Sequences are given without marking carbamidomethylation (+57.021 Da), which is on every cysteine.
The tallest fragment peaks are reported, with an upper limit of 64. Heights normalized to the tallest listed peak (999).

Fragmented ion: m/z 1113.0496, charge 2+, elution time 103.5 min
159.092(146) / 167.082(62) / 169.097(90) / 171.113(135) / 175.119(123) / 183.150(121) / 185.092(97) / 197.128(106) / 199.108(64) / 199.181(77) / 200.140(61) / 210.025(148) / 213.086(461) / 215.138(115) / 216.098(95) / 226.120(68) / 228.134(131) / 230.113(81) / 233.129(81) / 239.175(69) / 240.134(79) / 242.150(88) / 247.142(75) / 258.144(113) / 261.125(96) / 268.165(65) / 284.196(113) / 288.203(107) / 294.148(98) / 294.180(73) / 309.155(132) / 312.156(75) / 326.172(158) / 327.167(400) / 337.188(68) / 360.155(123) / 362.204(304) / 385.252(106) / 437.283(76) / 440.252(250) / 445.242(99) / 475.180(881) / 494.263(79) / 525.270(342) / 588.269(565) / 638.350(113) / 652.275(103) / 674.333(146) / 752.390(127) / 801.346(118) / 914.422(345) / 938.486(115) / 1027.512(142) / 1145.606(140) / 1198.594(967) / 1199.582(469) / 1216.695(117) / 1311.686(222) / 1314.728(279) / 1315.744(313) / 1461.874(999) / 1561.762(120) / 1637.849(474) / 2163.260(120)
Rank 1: IPDFDPTQLPYWNLYSQK (firm, 99%)
Error: +0.3 ppm
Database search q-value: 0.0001
Protein match: ABC transporter domain-containing protein (PANT1444_LOCUS16760, A0A7S0HU08)
Taxon: Phaeocystis antarctica
Residues whose order the peaks leave open: I1-D3, F4-D5, P6-Q8, P10-Y11, S16-K18
Labelled peaks: 1198.594 -> y9, 475.180 -> PDFD internal, 588.269 -> b5, 1637.849 -> y13, 327.167 -> PTQ internal, 914.422 -> b8, 525.270 -> y4, 362.204 -> y3, 440.252 -> PTQL internal, 1311.686 -> y10, 326.172 -> b3, 674.333 -> PYWNL internal, 159.092 -> immonium W, 1027.512 -> b9, 309.155 -> PTQ-H2O internal, 752.390 -> y6, 360.155 -> PDF internal, 183.150 -> a2, 938.486 -> y7, 258.144 -> y2-NH3, 638.350 -> y5

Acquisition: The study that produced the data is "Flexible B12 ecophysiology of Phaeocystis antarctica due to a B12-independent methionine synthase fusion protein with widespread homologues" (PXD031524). Origin (species): Phaeocystis antarctica. Tryptic digests of culture proteins; trap and C18 reverse-phase nano-LC (140 min gradient) on a Q Exactive Orbitrap, data-dependent top-10 MS2, label-free. Protein digestion was performed with trypsin. Spectra were acquired on Q Exactive.